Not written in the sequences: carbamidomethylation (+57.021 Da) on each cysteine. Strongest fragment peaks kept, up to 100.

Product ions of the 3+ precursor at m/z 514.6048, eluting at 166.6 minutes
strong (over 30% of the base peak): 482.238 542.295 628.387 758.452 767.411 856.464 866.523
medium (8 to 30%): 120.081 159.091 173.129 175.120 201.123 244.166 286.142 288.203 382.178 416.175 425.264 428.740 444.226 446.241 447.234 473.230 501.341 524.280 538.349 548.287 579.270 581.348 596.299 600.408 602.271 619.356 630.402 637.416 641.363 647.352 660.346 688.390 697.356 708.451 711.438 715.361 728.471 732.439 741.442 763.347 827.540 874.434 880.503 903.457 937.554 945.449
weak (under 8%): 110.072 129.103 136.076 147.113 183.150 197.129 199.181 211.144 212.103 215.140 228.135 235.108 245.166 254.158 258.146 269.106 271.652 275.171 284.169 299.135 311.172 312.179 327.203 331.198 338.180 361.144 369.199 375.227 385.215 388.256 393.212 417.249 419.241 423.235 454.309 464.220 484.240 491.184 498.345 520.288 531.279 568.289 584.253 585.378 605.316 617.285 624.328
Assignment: MHFVSLWVPNSPK
Reliability: 0.99
PTMs: none; Formula: C73H108N18O17S; Theoretical neutral mass: 1540.7861 Da; Cleavages seen: 9 of 12; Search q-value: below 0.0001; Species: Toxoplasma gondii; Residues whose order the peaks leave open: M1-H2, V4-S5, P9-N10
Marked peaks: y1 147.113, y2 244.166, y3 331.198, y5 542.295, y5++ 271.652, y6 641.363, b2 269.106, b3 416.175, b5 602.271, b6 715.361, y1-H2O 129.103, y5-H2O 524.280, y6-H2O++ 312.179, b6-H2O 697.356, internal-PNS 299.135, internal-VPN 311.172, immonium H 110.072, immonium F 120.081, immonium W 159.091

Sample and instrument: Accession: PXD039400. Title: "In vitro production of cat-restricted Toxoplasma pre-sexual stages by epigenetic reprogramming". Species in the dataset: Homo sapiens and Toxoplasma gondii RH. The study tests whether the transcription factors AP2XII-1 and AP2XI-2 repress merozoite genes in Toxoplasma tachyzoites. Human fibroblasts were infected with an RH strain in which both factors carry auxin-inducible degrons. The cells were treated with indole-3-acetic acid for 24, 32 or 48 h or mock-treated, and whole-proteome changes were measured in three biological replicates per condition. Conditions of this sample: strain: RH AP2XII-1 mAID / AP2XI-2 mAID; material: infected human foreskin fibroblast cells; genotype: AP2XII-1 and AP2XI-2 conditional double knockdown (auxin-inducible degron); treatment: indole-3-acetic acid (AP2 depletion); time: 48 h; medium: DMEM with 10% fetal bovine serum. Digestion: trypsin. Instrument | Q Exactive HF.